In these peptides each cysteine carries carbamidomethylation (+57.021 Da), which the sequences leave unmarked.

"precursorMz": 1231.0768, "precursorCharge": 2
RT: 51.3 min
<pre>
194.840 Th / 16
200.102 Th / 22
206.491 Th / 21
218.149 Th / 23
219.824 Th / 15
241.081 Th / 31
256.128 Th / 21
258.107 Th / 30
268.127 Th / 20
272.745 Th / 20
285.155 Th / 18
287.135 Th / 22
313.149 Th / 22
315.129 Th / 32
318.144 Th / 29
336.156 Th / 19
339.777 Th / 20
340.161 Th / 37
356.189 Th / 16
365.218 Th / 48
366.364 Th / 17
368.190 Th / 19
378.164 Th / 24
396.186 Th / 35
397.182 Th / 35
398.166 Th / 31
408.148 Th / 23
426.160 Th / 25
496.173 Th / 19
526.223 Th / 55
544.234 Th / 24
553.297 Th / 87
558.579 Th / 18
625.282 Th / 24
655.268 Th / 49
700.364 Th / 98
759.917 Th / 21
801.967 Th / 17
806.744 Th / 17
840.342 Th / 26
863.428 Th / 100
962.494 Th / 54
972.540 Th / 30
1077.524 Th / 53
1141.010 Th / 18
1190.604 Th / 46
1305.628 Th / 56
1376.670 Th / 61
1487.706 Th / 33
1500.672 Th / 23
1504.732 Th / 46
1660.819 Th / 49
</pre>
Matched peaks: 218.149 [y2+] | 365.218 [y3+] | 553.297 [y5+] | 700.364 [y6+] | 863.428 [y7+] | 962.494 [y8+] | 1077.524 [y9+] | 1190.604 [y10+] | 1305.628 [y11+] | 1376.670 [y12+] | 1504.732 [y13+] | 1660.819 [y15+] | 287.135 [b4+] | 544.234 [b7+] | 1487.706 [y13-NH3+] | 340.161 [b5-H2O+] | 397.182 [b6-H2O+] | 526.223 [b7-H2O+] | 655.268 [b8-H2O+] | 840.342 [b10-H2O+] | 200.102 [internal-QA] | 258.107 [internal-EQ] | 285.155 [internal-QGV] | 315.129 [internal-EQG] | 318.144 [internal-FST-H2O] | 336.156 [internal-FST] | 356.189 [internal-GVQA] | 378.164 [internal-DVY]
Best match: TGAGAGEEQGVQADIDVYFSTFAK
Estimated probability: 99%
Modifications: none
Chemical formula: C108H161N27O39
Matched intensity: 70%
Bonds covered: 14 of 23
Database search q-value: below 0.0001
Protein match: 8-amino-7-oxononanoate synthase (Fjoh_2419, A5FH75)
Location: 228-251
Organism: Flavobacterium johnsoniae
Precursor neutral mass: 2460.139 Da

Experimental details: Species sampled: Flavobacterium johnsoniae UW101. Sample conditions: strain: UW101; extract: SDS-PAGE gel bands, trypsin digest. Proteins were digested with trypsin. MS/MS acquired on Orbitrap Fusion Lumos.